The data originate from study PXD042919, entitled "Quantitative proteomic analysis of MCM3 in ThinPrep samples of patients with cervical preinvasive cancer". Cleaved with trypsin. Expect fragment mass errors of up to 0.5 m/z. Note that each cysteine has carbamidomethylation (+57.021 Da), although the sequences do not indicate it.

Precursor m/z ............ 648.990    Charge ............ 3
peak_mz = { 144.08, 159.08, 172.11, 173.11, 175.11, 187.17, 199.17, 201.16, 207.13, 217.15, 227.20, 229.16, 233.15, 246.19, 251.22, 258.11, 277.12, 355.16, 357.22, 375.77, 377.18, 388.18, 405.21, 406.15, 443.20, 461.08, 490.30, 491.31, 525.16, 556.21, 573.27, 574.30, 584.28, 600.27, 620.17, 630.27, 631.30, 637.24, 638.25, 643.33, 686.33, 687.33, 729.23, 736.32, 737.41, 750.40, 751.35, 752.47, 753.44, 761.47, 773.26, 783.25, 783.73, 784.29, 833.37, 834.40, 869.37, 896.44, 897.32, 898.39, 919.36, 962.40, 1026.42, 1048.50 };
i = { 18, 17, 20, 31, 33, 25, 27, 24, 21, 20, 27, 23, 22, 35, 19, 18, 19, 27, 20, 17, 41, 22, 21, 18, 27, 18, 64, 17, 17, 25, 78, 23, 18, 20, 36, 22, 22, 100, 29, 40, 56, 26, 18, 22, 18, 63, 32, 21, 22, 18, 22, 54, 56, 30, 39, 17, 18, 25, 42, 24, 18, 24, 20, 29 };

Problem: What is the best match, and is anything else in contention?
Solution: {"ADKQLSFEEFIM(+15.99)LMAR": "99%"}

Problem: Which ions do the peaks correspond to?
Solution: y5 637.24, y4 490.30, y6 750.40, y7 897.32, y3 377.18, b6 643.33, y2 246.19, y1 175.11, y6 13C 751.35, b9 1048.50, y5 13C 638.25, b4 443.20, b2 187.17, b5 556.21, y7 13C 898.39, y2-NH3 229.16, y8 1026.42, b8 919.36, a2 159.08, y6(2+) 375.77, y4 13C 491.31

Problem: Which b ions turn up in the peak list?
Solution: b2, b4, b5, b6, b8 and b9.

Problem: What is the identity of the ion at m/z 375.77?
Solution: The signal at m/z 375.77 corresponds to y6(2+), namely the last 6 residues (IMLMAR), charge 2+.

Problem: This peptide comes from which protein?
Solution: Protein S100-A9 (S100A9, P06702), residues 70 to 85.

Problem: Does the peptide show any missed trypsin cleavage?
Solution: 1 missed, following K3.